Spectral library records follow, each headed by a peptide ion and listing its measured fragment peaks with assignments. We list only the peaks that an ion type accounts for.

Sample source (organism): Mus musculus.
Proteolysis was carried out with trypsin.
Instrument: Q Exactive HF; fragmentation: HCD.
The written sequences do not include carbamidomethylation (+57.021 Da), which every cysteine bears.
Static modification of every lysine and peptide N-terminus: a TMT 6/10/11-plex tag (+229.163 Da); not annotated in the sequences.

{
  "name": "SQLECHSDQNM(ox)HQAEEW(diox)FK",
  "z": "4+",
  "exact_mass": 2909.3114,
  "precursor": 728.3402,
  "peak_list": [
  {"productMz": 120.081, "ab": 92, "assignment": "imm F"},
  {"productMz": 133.043, "ab": 87, "assignment": "imm C(cam)"},
  {"productMz": 230.170, "ab": 1000, "assignment": "tag ion"},
  {"productMz": 317.202, "ab": 90, "assignment": "b1"},
  {"productMz": 376.276, "ab": 563, "assignment": "y1"},
  {"productMz": 445.261, "ab": 412, "assignment": "b2"},
  {"productMz": 523.344, "ab": 279, "assignment": "y2"},
  {"productMz": 530.350, "ab": 75, "assignment": "a3"},
  {"productMz": 558.345, "ab": 394, "assignment": "b3"},
  {"productMz": 657.803, "ab": 84, "assignment": "b9(2+)"},
  {"productMz": 687.388, "ab": 459, "assignment": "b4"},
  {"productMz": 714.822, "ab": 86, "assignment": "b10(2+)"},
  {"productMz": 724.388, "ab": 91, "assignment": "y3-NH3"},
  {"productMz": 741.413, "ab": 88, "assignment": "y3"},
  {"productMz": 847.420, "ab": 339, "assignment": "b5"},
  {"productMz": 870.453, "ab": 67, "assignment": "y4"},
  {"productMz": 999.496, "ab": 93, "assignment": "y5"},
  {"productMz": 1070.533, "ab": 104, "assignment": "y6"}
]
}
Reliability: 85%
Also possible: SQLECHSDQNMH(ox)QAEEW(diox)FK: 5%